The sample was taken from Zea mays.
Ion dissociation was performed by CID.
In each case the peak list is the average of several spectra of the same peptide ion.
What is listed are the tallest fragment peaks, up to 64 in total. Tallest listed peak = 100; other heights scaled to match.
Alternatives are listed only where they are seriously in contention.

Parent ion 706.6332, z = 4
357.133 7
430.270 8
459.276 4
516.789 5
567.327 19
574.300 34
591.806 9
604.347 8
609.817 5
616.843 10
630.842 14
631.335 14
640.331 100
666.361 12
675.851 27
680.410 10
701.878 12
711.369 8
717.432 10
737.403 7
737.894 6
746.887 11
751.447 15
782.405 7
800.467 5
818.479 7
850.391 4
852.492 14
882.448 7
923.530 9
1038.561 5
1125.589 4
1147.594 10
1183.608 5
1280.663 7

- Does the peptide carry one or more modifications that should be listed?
  Negative.

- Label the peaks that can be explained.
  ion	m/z
y4	430.270
y5 +H	567.327
y6 +L	680.410
y7 +A	751.447
y8 +T	852.492
y9 +A	923.530
y10 +D	1038.561
y11 +S	1125.589
y12^2+ +G	591.806
y13^2+ +P	640.331
y14^2+ +A	675.851
y15^2+ +A	711.369
y16^2+ +A	746.887
y17^2+ +A	782.405
b6	604.347
b7 +I	717.432
b8 +T	818.479
b9^2+ +V	459.276
b10^2+ +D	516.789
b11 +D	1147.594
b11^2+	574.300
b12^2+ +L	630.842
b13^2+ +A	666.361
b14^2+ +A	701.878
b15^2+ +A	737.403
b8-18	800.467
internal-PGSD	357.133
b12^2+ iso1	631.335
b15^2+ iso1	737.894

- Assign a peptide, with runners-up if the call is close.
  HKPLGAITVDDLAAAAPGSDATALHAALR
Estimated confidence: 0.99

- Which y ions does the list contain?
  y4, y5, y6, y7, y8, y9, y10, y11, y12, y13, y14, y15, y16 and y17.

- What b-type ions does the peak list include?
  b6, b7, b8, b9, b10, b11, b12, b13, b14 and b15.

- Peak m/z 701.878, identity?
  You are looking at b14^2+ at m/z 701.878, which corresponds to the first 14 residues (HKPLGAITVDDLAA), charge 2+.